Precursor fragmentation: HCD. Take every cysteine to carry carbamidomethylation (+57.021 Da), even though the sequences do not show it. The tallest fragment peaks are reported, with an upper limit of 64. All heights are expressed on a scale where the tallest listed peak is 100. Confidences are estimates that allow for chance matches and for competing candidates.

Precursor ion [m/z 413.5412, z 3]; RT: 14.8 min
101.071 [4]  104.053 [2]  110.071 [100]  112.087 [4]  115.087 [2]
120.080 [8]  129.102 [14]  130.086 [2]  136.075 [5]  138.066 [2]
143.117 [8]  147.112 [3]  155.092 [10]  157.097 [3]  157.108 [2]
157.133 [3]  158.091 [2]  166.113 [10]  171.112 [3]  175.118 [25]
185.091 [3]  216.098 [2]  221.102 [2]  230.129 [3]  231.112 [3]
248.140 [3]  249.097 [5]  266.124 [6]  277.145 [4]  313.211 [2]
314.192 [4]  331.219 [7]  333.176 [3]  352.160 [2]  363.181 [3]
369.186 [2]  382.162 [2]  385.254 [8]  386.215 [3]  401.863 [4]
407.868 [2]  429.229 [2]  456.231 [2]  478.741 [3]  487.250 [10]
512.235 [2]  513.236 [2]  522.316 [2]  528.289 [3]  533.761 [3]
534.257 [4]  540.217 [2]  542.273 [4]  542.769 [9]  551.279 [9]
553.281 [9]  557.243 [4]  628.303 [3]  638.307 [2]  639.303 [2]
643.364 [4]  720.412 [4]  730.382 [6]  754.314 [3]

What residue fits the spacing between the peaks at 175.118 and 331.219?
The gap comes to 156.101. The residue that fits is arginine (R), residue mass 156.101.

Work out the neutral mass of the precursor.
M = (m/z − 1.00728) × 3 = 1237.602 Da.

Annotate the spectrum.
175.12,y(1) +R
331.22,y(2) +R
166.11,y(2)++
487.25,y(8)++
551.28,y(9)++ +Q
266.12,b(2) +HQ
557.24,b(5) +SGF
157.11,y(1)-H2O
158.09,y(1)-NH3
313.21,y(2)-H2O
314.19,y(2)-NH3
528.29,y(4)-NH3
333.18,y(5)-NH3++
478.74,y(8)-NH3++
542.27,y(9)-H2O++
542.77,y(9)-NH3++
249.10,b(2)-NH3
540.22,b(5)-NH3
407.87,precursor-NH3+++
216.10,int QS
352.16,int HVD
101.07,immonium Q
110.07,immonium H
112.09,immonium R-NH3
120.08,immonium F

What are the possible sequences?
* HQSGFHVDRR - strong, 95%

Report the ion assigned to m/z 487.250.
You are looking at y(8)++ at m/z 487.250, which corresponds to the last 8 residues (SGFHVDRR), charge 2+.

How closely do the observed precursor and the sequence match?
The error is -3.8 ppm, given a calculated m/z of 413.5428.